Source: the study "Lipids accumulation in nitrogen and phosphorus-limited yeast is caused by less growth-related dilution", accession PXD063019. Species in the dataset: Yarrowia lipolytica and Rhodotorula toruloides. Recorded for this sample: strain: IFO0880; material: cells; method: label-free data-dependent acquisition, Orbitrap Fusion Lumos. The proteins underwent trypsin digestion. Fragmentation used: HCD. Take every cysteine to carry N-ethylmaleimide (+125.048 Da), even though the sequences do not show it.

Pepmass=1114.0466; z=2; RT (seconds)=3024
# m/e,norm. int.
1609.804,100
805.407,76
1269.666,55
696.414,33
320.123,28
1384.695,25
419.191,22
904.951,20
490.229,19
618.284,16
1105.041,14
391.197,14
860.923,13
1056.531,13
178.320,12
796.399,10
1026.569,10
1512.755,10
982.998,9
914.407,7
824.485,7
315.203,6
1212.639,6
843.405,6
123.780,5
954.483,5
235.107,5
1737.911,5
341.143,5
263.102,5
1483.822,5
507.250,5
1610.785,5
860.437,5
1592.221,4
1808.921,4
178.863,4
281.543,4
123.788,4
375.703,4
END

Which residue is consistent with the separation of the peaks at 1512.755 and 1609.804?
The match is proline (P): gap 97.049, residue mass 97.053.

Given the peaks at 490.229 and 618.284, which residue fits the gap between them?
With a residue mass of 128.059, glutamine (Q) matches the gap of 128.055.

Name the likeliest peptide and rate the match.
DFGVAQPGADGWTTQPQRPAK
P(correct): 99%
Next best: n/a

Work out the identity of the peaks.
235.107 -> a2; 263.102 -> b2; 315.203 -> y3; 320.123 -> b3; 341.143 -> int. PGAD; 391.197 -> a4; 419.191 -> b4; 490.229 -> b5; 618.284 -> b6; 696.414 -> y6; 796.399 -> y15-H2O^2+; 805.407 -> y15^2+; 843.405 -> b9; 860.437 -> y16-H2O^2+; 860.923 -> y16-NH3^2+; 904.951 -> y17^2+; 954.483 -> y18^2+; 982.998 -> y19^2+; 1026.569 -> y9; 1056.531 -> y20^2+; 1105.041 -> p-H2O^2+; 1212.639 -> y10; 1269.666 -> y11; 1384.695 -> y12; 1512.755 -> y14; 1609.804 -> y15